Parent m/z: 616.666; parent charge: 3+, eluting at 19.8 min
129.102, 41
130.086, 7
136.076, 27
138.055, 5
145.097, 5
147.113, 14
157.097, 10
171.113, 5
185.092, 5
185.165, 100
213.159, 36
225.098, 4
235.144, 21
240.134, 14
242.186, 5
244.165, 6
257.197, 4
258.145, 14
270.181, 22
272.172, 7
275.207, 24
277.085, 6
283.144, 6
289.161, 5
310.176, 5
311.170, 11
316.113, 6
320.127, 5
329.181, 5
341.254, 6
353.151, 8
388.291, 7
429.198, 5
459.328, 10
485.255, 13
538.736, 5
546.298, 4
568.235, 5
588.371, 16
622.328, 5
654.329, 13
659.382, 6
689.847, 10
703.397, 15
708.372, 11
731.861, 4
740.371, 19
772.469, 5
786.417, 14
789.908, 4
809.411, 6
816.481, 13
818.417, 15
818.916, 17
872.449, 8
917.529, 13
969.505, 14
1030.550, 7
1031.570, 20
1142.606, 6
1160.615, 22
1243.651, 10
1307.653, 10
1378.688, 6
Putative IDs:
1. VLGVTAM(+15.99)ENTLDEAIKK (confidence 99%)
Modified residues: oxidation on M7
Formula: C79H138N20O28S
Intensity explained: 78%
Bond coverage: 15 of 16
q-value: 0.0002
Taxon: Acetivibrio thermocellus
Measured neutral mass: 1846.976 Da
Order not fixed by the main ion series: V1-L2
Assignments:
mz,ion
129.10,y(1)-18
130.09,y(1)-17
147.11,y(1)
157.10,int(GV)
171.11,int(LG)
185.17,a(2)
213.16,b(2)
240.13,int(GVT-18)
242.19,a(3)
257.20,y(2)-18
258.15,int(GVT)
270.18,b(3)
275.21,y(2)
277.09,int(M(+15.99)E)
311.17,int(NTL-18)
316.11,int(DEA)
320.13,int(TAM(+15.99))
329.18,int(NTL)
388.29,y(3)
429.20,int(LDEA)
459.33,y(4)
588.37,y(5)
622.33,y(11)-64^2
654.33,y(11)^2
689.85,y(12)^2
703.40,y(6)
708.37,y(13)-64^2
731.86,y(13)-17^2
740.37,y(13)^2
786.42,y(15)-64^2
789.91,y(14)^2
809.41,y(15)-18^2
816.48,y(7)
818.42,y(15)^2
818.92,y(15)^2 iso1
917.53,y(8)
1031.57,y(9)
1142.61,y(10)-18
1160.62,y(10)
1243.65,y(11)-64
1307.65,y(11)
1378.69,y(12)

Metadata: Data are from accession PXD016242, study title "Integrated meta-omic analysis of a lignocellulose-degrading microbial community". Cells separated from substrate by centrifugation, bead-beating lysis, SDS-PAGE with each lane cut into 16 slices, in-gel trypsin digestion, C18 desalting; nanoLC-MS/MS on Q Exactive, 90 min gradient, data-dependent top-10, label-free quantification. Proteolysis was carried out with trypsin. Fragmentation by HCD; spectra measured on Q Exactive.